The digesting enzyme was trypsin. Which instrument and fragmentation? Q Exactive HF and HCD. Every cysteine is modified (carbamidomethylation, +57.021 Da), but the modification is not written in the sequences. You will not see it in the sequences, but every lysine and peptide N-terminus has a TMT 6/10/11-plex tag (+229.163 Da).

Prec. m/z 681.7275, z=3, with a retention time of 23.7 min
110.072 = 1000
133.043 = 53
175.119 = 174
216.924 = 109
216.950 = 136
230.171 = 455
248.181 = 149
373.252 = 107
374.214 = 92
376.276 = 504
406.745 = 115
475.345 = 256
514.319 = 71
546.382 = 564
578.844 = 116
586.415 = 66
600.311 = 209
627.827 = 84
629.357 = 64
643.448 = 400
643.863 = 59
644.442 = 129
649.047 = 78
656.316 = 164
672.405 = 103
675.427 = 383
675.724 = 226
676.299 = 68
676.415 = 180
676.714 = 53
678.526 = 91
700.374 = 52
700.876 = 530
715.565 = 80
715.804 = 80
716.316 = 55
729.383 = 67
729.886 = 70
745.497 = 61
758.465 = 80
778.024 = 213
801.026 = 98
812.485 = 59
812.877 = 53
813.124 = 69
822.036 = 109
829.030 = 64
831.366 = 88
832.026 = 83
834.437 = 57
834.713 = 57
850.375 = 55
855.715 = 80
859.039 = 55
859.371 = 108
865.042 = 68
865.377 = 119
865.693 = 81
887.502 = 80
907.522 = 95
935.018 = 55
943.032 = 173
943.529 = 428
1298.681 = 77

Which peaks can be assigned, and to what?
376.28 is y1, 586.42 is y3, 758.47 is y5, 887.50 is y6, 1298.68 is y10, 745.50 is b3, 373.25 is b3^2, 514.32 is b6^2, 578.84 is b7^2, 700.88 is b9^2, 729.38 is b10^2, 675.72 is prec-18^3, 230.17 is intact tag, 729.89 is b10^2 13C

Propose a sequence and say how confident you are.
SAKPGQEEDGPLK
Est. probability: 99%

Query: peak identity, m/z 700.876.
That's b9^2 at m/z 700.876, in other words the first 9 residues (SAKPGQEED), charge 2+.

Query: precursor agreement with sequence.
Error -0.5 ppm vs. calculated m/z 681.7278.